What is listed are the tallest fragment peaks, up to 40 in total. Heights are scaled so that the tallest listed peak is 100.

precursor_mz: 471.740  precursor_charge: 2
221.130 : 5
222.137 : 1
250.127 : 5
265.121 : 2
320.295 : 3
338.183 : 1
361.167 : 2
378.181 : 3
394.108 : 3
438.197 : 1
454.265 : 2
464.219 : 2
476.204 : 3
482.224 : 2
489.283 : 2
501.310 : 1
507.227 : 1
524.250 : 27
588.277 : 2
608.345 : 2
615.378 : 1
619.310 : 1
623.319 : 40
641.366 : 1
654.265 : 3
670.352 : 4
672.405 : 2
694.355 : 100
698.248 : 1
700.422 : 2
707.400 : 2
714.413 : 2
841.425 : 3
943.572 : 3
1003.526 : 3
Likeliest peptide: TFAVEYGR [near certain, 99%]
Modified residues: none
Intensity explained: 75%
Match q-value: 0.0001
Neutral mass: 941.465 Da
Assigned peaks: 221.130 (a2); 378.181 (y3-NH3); 507.227 (y4-NH3); 524.250 (y4); 623.319 (y5); 694.355 (y6); 841.425 (y7)

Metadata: Material from Phytophthora nicotianae was analysed. Sample details: material: zoospore flagella membrane fraction; time: zoospore stage; medium: V8 liquid medium, then 2% water agar for 7 days, zoospores released in water; extract: membrane-enriched (Mem-PER), SDS-PAGE gel band in-gel tryptic digest. Proteins were digested with trypsin. Note that the instrument was timsTOF Pro.